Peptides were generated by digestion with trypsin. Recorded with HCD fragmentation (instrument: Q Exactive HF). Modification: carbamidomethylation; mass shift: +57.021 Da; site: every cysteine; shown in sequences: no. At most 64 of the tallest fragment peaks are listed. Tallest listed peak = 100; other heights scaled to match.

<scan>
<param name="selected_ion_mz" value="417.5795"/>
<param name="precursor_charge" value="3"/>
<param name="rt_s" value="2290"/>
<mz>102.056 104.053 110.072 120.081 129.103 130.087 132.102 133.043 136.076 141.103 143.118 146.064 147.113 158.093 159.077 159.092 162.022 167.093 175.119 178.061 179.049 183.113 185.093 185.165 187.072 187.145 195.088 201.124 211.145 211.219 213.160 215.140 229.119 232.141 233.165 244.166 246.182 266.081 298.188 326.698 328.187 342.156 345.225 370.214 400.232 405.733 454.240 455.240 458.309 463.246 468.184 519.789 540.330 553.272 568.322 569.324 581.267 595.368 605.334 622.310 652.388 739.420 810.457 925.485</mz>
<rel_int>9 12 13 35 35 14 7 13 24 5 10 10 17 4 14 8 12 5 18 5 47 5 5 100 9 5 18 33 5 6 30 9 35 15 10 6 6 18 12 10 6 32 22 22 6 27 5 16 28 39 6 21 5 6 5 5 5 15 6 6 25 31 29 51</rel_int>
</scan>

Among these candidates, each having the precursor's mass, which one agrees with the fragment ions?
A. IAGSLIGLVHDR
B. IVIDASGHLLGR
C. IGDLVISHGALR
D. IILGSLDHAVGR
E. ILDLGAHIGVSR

(B)

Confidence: 99%
Fragment assignments:
110.072 → imm(H)
158.093 → y1-NH3
159.077 → int. AS
167.093 → int. GH-CO
175.119 → y1
185.165 → a2
187.072 → int. DA
195.088 → int. GH
201.124 → int. ID-CO
213.160 → b2
229.119 → int. ID
232.141 → y2
298.188 → y5^2+
326.698 → y6^2+
328.187 → int. VID
345.225 → y3
370.214 → y7^2+
405.733 → y8^2+
454.240 → y9-H2O^2+
458.309 → y4
463.246 → y9^2+
519.789 → y10^2+
569.324 → y11^2+
595.368 → y5
652.388 → y6
739.420 → y7
810.457 → y8
925.485 → y9